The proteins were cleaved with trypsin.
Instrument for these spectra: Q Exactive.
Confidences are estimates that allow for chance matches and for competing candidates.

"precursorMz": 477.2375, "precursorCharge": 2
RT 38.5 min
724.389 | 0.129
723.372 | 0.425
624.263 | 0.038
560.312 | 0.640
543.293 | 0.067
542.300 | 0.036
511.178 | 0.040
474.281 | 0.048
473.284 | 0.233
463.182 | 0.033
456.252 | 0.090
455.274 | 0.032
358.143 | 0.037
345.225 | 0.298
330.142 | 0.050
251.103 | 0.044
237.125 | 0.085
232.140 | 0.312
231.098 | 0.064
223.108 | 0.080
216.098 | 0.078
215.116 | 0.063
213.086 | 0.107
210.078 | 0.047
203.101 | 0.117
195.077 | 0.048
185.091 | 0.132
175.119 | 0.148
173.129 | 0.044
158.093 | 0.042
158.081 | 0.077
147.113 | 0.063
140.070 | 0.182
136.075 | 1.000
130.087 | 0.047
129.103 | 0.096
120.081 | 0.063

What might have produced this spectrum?
* ETYSQLGR [99%]

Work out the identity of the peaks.
y1 = 175.119, y2 = 232.140, y3 = 345.225, y4 = 473.284, y5 = 560.312, y6 = 723.372, b2 = 231.098, y1-NH3 = 158.093, y2-NH3 = 215.116, y4-H2O = 455.274, y4-NH3 = 456.252, y5-H2O = 542.300, y5-NH3 = 543.293, b2-H2O = 213.086, b4-H2O = 463.182, a2 = 203.101, int(SQ) = 216.098, int(YS-CO) = 223.108, int(YS) = 251.103, imm(Y) = 136.075

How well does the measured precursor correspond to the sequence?
The theoretical value, m/z 477.2380, yields a relative error of -1.0 ppm.